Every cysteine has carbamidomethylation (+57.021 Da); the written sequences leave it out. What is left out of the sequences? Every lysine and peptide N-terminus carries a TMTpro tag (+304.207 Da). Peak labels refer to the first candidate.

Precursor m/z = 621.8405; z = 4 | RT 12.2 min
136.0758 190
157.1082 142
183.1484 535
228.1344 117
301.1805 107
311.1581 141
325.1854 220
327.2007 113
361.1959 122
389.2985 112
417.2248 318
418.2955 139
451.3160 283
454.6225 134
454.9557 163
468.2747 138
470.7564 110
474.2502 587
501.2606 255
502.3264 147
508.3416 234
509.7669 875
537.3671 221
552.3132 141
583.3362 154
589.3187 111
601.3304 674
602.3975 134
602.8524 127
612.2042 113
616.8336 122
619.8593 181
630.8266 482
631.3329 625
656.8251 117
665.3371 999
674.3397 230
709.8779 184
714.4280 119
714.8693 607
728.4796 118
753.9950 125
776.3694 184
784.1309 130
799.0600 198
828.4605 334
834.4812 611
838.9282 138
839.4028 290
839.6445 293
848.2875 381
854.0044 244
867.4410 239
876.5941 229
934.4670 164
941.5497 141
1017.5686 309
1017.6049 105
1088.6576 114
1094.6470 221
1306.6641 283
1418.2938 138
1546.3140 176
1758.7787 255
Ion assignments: 601.3304 -> y5 | 714.4280 -> y6 | 828.4605 -> y7 | 941.5497 -> y8 | 468.2747 -> b1 | 417.2248 -> b4++ | 474.2502 -> b5++ | 509.7669 -> b6++ | 630.8266 -> b8++ | 674.3397 -> b9++ | 157.1082 -> y1-H2O | 501.2606 -> b6-NH3++ | 665.3371 -> b9-H2O++ | 714.8693 -> b10-H2O++ | 325.1854 -> internal PLN | 136.0758 -> Y immonium | 631.3329 -> b8++ 13C
Suggested sequence: YLDHNALESVPLNLPESLR
Conf.: near certain
PTMs: only the fixed ones
Molecular formula: C105[13C]7H179N27[15N]2O34
Backbone bonds with an ion: 10 of 18
Observed mass: 2483.333 Da
Residues whose order the peaks leave open: L2-H4, L7-E8, V10-P11, P15-R19

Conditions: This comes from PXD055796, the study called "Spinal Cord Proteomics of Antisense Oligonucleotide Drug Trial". The sample under study is from Homo sapiens. Proteins were subjected to digestion with trypsin. Acquired on Orbitrap Astral with HCD.